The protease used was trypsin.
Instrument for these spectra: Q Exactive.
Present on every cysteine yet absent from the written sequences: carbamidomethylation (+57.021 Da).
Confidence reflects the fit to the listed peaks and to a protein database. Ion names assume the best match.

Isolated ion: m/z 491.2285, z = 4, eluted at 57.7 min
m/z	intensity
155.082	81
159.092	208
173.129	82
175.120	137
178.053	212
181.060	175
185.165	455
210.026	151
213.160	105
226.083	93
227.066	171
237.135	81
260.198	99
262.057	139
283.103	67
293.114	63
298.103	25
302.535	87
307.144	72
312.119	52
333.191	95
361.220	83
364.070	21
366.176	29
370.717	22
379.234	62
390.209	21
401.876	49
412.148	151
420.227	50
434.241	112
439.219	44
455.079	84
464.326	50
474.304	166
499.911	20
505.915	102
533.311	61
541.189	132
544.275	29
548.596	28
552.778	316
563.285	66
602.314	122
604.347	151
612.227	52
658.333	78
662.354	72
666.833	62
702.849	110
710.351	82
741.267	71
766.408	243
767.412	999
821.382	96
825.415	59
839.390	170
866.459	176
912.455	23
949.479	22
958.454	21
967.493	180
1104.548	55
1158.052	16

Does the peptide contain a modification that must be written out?
No, none to report.

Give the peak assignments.
| m/z | ion |
|---|---|
| 333.191 | y2 +WK |
| 434.241 | y3 +T |
| 563.285 | y4 +E |
| 710.351 | y5 +F |
| 839.390 | y6 +E |
| 967.493 | y7 +K |
| 1104.548 | y8 +H |
| 552.778 | y8++ |
| 602.314 | y9++ +V |
| 401.876 | y9+++ |
| 666.833 | y10++ +E |
| 821.382 | y6-H2O |
| 949.479 | y7-H2O |
| 226.083 | b2-H2O |
| 227.066 | b2-NH3 |
| 283.103 | b3-H2O |
| 412.148 | b4-H2O |
| 541.189 | b5-H2O |
| 612.227 | b6-H2O |
| 741.267 | b7-H2O |
| 366.176 | internal-EVH |
| 159.092 | immonium W |

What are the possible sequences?
QDGEEAEVHKEFETWK (confidence 99%)